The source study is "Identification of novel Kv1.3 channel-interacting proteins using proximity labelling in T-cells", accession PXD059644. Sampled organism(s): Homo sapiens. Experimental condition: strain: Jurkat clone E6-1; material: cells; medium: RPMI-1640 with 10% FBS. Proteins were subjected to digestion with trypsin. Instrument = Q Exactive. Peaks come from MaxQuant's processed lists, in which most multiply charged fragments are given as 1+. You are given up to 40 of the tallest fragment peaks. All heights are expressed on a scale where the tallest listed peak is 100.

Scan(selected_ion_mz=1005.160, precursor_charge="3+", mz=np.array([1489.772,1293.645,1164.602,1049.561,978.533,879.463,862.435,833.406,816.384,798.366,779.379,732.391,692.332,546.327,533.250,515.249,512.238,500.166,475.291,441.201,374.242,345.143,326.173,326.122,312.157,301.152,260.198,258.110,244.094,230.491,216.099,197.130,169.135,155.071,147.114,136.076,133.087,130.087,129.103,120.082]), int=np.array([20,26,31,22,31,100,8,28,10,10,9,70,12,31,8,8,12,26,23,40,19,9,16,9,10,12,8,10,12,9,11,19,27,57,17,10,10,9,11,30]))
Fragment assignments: y1 +K = 147.114 | y2 +L = 260.198 | y3 +N = 374.242 | y4 +T = 475.291 | y5 +A = 546.327 | y7 +GE = 732.391 | y8 +F = 879.463 | y9 +V = 978.533 | y10 +A = 1049.561 | y11 +D = 1164.602 | y12 +E = 1293.645 | y14 +PV = 1489.772 | b9 = 833.406 | y1-H2O = 129.103 | y1-NH3 = 130.087 | y8-NH3 = 862.435 | b3-H2O = 258.110 | b6-H2O = 515.249 | b9-NH3 = 816.384 | internal PV-CO = 169.135 | internal PV = 197.130 | internal TN = 216.099 | internal QD = 244.094 | internal SNV = 301.152 | internal DPV = 312.157 | internal PVE = 326.173 | internal TQD = 345.143 | internal DPVE = 441.201 | internal PVEDA = 512.238 | imm. F = 120.082
Best hit: SSTGSISNVLFSTQDPVEDAVFGEATNLK 99%
Modifications: none
Formula: C130H205N33O49
Theoretical neutral mass: 3012.4564 Da
Share of listed intensity explained: 81%
Bond coverage: 13 of 28
Stretches of unproven order: S1-V9, L10-D15, P16-V17, G23-E24